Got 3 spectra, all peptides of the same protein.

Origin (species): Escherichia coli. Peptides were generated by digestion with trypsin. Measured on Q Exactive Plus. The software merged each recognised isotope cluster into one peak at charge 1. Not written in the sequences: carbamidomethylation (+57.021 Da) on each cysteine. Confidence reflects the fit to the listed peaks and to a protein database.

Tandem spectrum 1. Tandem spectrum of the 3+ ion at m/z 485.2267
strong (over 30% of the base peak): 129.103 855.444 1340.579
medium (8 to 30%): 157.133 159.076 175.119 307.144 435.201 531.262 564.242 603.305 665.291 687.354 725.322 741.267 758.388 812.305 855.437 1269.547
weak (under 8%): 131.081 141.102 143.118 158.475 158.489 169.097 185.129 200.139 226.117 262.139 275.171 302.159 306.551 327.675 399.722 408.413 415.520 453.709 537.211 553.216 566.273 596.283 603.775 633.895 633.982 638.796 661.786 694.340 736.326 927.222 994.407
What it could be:
1) IAKEEM(ox)ATEMER | confident
Peaks accounted for: {"y(11)": 1340.579, "y(10)": 1269.547, "y(4)": 564.242, "y(5)": 665.291, "a(2)": 157.133, "y(1)": 175.119, "y(3)": 435.201, "y(6)": 736.326, "b(2)": 185.129, "y(11)-H2O++": 661.786}

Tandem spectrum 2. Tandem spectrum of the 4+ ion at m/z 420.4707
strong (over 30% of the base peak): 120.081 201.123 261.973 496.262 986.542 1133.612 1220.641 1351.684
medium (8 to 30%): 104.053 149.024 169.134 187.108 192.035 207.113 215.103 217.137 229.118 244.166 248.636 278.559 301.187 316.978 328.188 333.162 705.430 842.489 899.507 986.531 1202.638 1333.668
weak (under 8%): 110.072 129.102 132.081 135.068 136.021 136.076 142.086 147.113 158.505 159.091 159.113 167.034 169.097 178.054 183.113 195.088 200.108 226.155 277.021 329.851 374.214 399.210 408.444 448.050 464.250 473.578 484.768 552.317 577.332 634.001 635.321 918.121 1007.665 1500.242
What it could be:
1) VDLMSFSGHKIYGPK | confident
Peaks accounted for: {"y(11)": 1220.641, "y(12)": 1351.684, "y(9)": 986.542, "internal DL-CO": 201.123, "Imm-F": 120.081, "y(10)": 1133.612, "y(7)": 842.489, "y(8)": 899.507, "y(6)": 705.430, "y(12)-H2O": 1333.668, "b(3)": 328.188, "internal DL": 229.118, "Imm-M": 104.053, "y(11)-H2O": 1202.638, "a(2)": 187.108, "b(2)": 215.103, "y(3)": 301.187, "y(2)": 244.166, "y(1)-H2O": 129.102, "y(4)": 464.250, "y(5)": 577.332, "Imm-H": 110.072, "y(9)-H2O++": 484.768, "Imm-Y": 136.076, "y(2)-H2O": 226.155, "internal GH": 195.088, "y(1)": 147.113}

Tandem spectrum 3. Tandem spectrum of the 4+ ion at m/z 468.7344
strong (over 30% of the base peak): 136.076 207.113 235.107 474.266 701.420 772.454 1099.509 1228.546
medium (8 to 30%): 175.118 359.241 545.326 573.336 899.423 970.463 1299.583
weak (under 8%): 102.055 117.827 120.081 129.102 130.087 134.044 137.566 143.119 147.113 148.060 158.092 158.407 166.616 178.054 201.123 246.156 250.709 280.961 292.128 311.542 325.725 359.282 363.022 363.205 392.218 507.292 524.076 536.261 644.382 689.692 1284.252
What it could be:
1) SHRFGWQAEEAVDIAR | confident
Peaks accounted for: {"y(4)": 474.266, "b(10)": 1228.546, "b(9)": 1099.509, "b(11)": 1299.583, "b(7)": 899.423, "y(3)": 359.241, "b(8)": 970.463, "y(5)": 573.336, "y(1)": 175.118, "Imm-E": 102.055, "y(2)": 246.156, "Imm-F": 120.081, "y(1)-NH3": 158.092}

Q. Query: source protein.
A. Cysteine desulfurase IscS (iscS, P0A6B9).

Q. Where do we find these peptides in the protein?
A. SHRFGWQAEEAVDIAR (40-55), VDLMSFSGHKIYGPK (197-211), IAKEEMATEMER (258-269).

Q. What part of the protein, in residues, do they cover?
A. Residue count: 43 covered of 404 total (11%).